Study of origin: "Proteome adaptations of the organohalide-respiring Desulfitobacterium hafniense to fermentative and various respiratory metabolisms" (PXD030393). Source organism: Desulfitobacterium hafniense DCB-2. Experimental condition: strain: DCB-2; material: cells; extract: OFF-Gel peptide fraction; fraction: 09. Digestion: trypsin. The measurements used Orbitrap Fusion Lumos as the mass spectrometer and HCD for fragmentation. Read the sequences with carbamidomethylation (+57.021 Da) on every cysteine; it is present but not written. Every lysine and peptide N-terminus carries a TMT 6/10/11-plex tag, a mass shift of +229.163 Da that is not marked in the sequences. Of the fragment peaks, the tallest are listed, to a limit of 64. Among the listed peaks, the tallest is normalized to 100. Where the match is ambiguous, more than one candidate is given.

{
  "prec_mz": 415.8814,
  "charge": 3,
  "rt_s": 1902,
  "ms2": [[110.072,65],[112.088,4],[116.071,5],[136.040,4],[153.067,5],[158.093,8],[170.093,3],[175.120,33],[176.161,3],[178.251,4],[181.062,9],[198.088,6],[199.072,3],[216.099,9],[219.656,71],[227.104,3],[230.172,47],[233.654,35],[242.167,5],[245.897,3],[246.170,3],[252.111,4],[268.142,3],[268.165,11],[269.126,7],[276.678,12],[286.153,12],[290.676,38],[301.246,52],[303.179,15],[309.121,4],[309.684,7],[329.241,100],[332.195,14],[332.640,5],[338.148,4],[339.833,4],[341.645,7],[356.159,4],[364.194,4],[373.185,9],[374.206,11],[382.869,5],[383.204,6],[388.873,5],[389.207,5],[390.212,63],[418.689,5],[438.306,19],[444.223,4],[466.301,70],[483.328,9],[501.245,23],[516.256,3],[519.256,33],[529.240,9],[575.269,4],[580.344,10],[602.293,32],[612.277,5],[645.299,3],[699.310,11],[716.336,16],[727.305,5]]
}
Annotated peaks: y1 +R (175.120), y2 +Q (303.179), y3 +S (390.212), y4 +E (519.256), b1 +V (329.241), b2 +H (466.301), b2 2+ (233.654), b3 +N (580.344), b3 2+ (290.676), b4 2+ +M(+15.99) (364.194), y1-NH3 (158.093), y2-NH3 (286.153), y3-NH3 (373.185), y4-H2O (501.245), y5-CH4SO (602.293), y6-CH4SO (716.336), a1 (301.246), a2 (438.306), internal SQ-H2O (198.088), internal SQ (216.099), internal HN (252.111), H immonium (110.072), R-NH3 immonium (112.088), whole tag (230.172)
What it could be:
  VHNM(+15.99)ESQR (firm)
Chemical formula: C47[13C]4H85N16[15N]O17S
Monoisotopic mass: 1244.6135 Da
Error: +7.1 ppm
Intensity explained: 71%
Backbone bonds with an ion: 7 of 7
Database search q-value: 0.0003
Protein: SAF domain protein (Dhaf_3274, B8G2E2)
Order taken from the database: none